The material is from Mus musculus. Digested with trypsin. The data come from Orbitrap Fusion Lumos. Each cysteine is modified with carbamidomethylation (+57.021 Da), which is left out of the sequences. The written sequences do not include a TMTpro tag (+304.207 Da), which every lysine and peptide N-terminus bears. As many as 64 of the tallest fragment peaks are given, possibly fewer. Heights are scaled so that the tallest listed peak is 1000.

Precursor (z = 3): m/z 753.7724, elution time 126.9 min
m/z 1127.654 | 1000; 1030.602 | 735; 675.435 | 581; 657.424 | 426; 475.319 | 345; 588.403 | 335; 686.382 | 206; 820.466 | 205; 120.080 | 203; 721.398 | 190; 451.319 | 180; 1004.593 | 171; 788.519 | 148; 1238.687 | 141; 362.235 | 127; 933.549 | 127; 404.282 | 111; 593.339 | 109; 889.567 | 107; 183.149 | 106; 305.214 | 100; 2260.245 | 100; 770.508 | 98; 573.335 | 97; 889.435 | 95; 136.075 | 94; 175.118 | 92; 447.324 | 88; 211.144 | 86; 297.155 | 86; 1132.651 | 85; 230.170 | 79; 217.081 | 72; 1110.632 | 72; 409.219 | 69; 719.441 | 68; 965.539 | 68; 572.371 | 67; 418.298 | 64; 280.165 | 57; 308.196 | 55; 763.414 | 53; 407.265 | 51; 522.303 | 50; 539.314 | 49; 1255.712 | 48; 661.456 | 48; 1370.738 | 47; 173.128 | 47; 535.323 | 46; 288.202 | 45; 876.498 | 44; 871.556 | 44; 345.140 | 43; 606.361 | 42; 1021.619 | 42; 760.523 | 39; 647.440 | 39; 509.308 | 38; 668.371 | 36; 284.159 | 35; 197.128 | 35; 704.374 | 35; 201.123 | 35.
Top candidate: GILSITDQPPLVQAIFSR, probability 99%
Modified residues: only the fixed ones | Theoretical neutral mass: 2258.2959 Da | Matched intensity: 79% | Backbone bonds with an ion: 16 of 17 | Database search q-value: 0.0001 | Taxon: Mus musculus | Neutral mass: 2258.295 Da | Order not shown by the fragments: F16-S17
Peak annotations: 1127.654 y10; 1030.602 y9; 675.435 b4; 657.424 b4-18; 475.319 b2; 588.403 b3; 820.466 y7; 120.080 imm(F); 721.398 y6; 1004.593 b7; 788.519 b5; 1238.687 y11-17; 362.235 b1; 933.549 y8; 593.339 y5; 889.567 b6; 183.149 PL-28 internal; 305.214 whole tag; 770.508 b5-18; 175.118 y1; 447.324 a2; 211.144 PL internal; 1132.651 b8; 217.081 TD internal; 1110.632 y10-17; 409.219 y3; 308.196 PPL internal; 407.265 PPLV internal; 522.303 y4; 1255.712 y11; 1370.738 y12; 173.128 LS-28 internal; 535.323 PPLVQ internal; 871.556 b6-18; 345.140 TDQ internal; 606.361 PPLVQA internal; 760.523 a5; 647.440 a4; 509.308 PLVQA internal; 704.374 y6-17; 201.123 LS internal